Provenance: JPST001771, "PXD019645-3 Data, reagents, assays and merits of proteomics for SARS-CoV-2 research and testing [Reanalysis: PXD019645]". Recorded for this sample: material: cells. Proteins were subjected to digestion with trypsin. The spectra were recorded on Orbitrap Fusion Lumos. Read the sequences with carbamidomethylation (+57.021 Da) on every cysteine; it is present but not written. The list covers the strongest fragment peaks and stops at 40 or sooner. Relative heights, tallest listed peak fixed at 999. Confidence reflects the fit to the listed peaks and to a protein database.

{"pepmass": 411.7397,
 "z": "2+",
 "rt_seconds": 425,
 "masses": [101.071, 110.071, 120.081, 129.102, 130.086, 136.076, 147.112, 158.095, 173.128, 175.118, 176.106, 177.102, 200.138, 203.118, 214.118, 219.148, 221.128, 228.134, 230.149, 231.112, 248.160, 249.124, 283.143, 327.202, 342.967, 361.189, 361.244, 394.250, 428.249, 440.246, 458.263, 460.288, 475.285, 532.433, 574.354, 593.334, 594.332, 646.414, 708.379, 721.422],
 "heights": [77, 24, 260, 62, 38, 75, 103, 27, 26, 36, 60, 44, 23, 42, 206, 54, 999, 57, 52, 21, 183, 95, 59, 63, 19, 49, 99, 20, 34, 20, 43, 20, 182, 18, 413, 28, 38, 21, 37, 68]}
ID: TFVNLTK 0.99
Modifications: none | Error: +0.2 ppm | Matched intensity: 80% | Measured neutral mass: 821.465 Da
Peaks accounted for:
ion	m/z
y1	147.112
y2	248.160
y3	361.244
y4	475.285
y5	574.354
y6	721.422
b2	249.124
y1-18	129.102
y1-17	130.086
y2-18	230.149
y4-17	458.263
b2-18	231.112
a2	221.128
internal NL-28	200.138
internal VN	214.118
internal NL	228.134
internal VNL	327.202
internal FVN	361.189
internal VNLT	428.249
imm F	120.081